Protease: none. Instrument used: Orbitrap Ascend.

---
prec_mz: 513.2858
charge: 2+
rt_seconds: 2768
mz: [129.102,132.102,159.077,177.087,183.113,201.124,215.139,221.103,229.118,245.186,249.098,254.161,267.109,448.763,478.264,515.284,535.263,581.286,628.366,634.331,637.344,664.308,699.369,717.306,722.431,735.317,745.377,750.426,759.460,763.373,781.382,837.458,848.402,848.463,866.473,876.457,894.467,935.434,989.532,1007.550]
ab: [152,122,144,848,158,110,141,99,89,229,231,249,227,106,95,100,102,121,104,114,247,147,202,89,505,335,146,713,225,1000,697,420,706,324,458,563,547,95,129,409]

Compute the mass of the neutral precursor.
The m/z less the proton mass (1.00728), all multiplied by 2, is 1024.557 Da.

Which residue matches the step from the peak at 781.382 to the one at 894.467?
A difference of 113.085 is observed; it matches leucine or isoleucine (L/I), residue mass 113.084.

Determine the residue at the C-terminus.
Leucine or isoleucine [L/I].

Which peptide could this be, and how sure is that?
EHSKAVEIL (fairly confident, 95%)

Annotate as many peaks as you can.
y1 (132.102), y2 (245.186), y7 (759.460), y8²⁺ (448.763), b2 (267.109), b7 (781.382), b8 (894.467), b2-H2O (249.098), b5-H2O (535.263), b6-H2O (634.331), b7-H2O (763.373), b8-H2O (876.457), a8 (866.473)

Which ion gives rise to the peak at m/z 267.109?
m/z: 267.109 | Ion: b2 | Description: the first 2 residues (EH), charge 1+

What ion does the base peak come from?
The identity of the m/z 763.373 peak is b7-H2O: the first 7 residues (EHSKAVE), charge 1+ after loss of water.

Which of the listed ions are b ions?
b2, b7 and b8.